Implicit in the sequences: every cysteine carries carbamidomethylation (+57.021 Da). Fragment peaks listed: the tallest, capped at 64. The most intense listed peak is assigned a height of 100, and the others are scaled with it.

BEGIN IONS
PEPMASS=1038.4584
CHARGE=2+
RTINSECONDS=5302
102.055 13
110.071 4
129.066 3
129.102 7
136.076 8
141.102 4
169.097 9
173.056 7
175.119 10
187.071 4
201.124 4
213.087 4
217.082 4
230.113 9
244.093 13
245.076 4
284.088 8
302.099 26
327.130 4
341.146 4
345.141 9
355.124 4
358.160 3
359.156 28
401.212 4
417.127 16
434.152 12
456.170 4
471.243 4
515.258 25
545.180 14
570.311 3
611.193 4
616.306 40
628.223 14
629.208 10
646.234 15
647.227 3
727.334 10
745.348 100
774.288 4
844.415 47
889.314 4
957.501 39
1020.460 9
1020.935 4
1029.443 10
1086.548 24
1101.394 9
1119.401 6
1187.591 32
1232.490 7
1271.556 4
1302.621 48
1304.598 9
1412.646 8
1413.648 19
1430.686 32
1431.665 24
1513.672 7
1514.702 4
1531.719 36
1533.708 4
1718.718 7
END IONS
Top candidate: DGEDQTQDTELVETRPAGD (confidence 99%)
Modifications: none; Chemical formula: C82H130N24O39; Calculated monoisotopic mass: 2074.8927 Da; Error: +4.6 ppm; Share of listed intensity explained: 84%; Precursor neutral mass: 2074.902 Da
Matched peaks: immonium E at 102.055, internal AG at 129.066, internal PA-CO at 141.102, internal PA at 169.097, b2 at 173.056, internal GE at 187.071, internal DT at 217.082, internal QT at 230.113, y3-H2O at 244.093, internal ED at 245.076, b3-H2O at 284.088, b3 at 302.099, internal DQT-H2O at 327.130, y4-H2O at 341.146, internal DQT at 345.141, y4 at 359.156, b4 at 417.127, internal ELVE at 471.243, y5 at 515.258, b5 at 545.180, y6 at 616.306, b6-H2O at 628.223, b6-NH3 at 629.208, b6 at 646.234, y7-H2O at 727.334, y7 at 745.348, b7 at 774.288, y8 at 844.415, b8 at 889.314, y9 at 957.501, prec-H2O^2 at 1029.443, y10 at 1086.548, b10-H2O at 1101.394, b10 at 1119.401, y11 at 1187.591, b11 at 1232.490, y12 at 1302.621, y13-H2O at 1412.646, y13-NH3 at 1413.648, y13 at 1430.686, y14-NH3 at 1514.702, y14 at 1531.719

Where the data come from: The material is from Homo sapiens. Sample details: material: formalin-fixed paraffin-embedded tumor tissue; clinical group: diffuse large B-cell lymphoma; mixed: patient tumor and super-SILAC cell line standard; extract: tryptic peptides, strong anion exchange fractionation. The method of fragmentation was HCD.